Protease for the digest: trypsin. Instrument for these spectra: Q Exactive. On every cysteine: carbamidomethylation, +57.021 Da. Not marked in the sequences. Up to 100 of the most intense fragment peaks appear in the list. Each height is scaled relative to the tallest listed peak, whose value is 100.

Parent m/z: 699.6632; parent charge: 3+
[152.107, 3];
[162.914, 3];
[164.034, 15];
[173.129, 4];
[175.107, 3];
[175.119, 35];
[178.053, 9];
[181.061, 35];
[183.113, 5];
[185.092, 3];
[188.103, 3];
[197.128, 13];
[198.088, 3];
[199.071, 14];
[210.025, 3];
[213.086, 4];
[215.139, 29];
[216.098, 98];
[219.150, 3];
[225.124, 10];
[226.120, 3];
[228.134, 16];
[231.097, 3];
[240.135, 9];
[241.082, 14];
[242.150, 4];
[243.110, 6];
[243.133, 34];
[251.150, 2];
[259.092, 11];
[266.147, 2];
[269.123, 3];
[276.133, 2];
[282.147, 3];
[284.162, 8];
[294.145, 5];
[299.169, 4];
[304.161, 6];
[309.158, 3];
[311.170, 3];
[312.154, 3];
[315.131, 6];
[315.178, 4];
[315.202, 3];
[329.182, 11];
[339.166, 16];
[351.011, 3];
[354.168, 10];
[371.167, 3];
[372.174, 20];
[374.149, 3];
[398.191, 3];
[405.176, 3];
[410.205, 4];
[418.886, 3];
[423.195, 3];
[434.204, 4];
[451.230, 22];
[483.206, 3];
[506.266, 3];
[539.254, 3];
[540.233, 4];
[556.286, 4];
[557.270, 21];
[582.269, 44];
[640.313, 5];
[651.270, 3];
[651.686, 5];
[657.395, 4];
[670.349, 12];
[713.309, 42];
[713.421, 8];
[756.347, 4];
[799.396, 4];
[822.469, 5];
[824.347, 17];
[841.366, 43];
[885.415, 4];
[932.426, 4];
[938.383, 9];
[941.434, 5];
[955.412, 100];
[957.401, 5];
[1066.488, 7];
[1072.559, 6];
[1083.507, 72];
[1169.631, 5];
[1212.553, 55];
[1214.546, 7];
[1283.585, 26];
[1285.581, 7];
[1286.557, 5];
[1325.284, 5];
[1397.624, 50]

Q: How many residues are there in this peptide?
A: The peptide has 17 residues.

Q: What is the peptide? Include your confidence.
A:
  SQLEELNAEKNQMMFER (confidence 0.99)

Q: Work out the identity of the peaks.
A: 955.41 is y7, 216.10 is b2, 1083.51 is y8, 1212.55 is y9, 1397.62 is y11, 582.27 is y4, 841.37 is y6, 713.31 is y5, 175.12 is y1, 243.13 is int LE, 215.14 is int LE-CO, 1283.59 is y10, 451.23 is y3, 372.17 is int LEE, 824.35 is y6-NH3, 228.13 is int LN, 241.08 is int EE-H2O, 199.07 is b2-NH3, 259.09 is int EE, 329.18 is b3, 225.12 is int LE-H2O, 354.17 is int LEE-H2O, 938.38 is y7-NH3, 1066.49 is y8-NH3, 315.13 is int NAE, 304.16 is y2, 243.11 is int NQ, 941.43 is y15++, 932.43 is y15-H2O++, 299.17 is int LNA, 242.15 is int QL, 434.20 is y3-NH3, 226.12 is y3++, 231.10 is int EE-CO, 312.15 is b3-NH3, 198.09 is b2-H2O, 311.17 is b3-H2O, 374.15 is int NQM, 188.10 is a2

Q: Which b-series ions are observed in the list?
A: b2 and b3.